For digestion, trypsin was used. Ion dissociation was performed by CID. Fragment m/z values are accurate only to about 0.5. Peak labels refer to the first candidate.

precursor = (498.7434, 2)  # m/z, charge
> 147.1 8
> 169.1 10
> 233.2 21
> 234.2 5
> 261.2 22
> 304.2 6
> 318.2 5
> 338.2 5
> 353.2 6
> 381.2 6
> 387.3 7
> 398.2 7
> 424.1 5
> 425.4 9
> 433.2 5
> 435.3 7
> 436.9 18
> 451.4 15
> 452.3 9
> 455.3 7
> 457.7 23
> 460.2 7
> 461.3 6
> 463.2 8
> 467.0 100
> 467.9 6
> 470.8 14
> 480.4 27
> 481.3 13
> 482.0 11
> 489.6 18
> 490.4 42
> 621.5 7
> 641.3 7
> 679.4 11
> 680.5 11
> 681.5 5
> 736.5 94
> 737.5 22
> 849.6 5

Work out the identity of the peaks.
304.2 -> y2; 451.4 -> y3; 679.4 -> y5; 736.5 -> y6; 849.6 -> y7; 425.4 -> y7++; 261.2 -> b2; 318.2 -> b3; 233.2 -> a2; 489.6 -> precursor-H2O++; 737.5 -> y6 M+1

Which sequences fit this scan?
M[Oxidation]LGDLFER
Match confidence: confident, 98%

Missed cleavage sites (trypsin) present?
None present.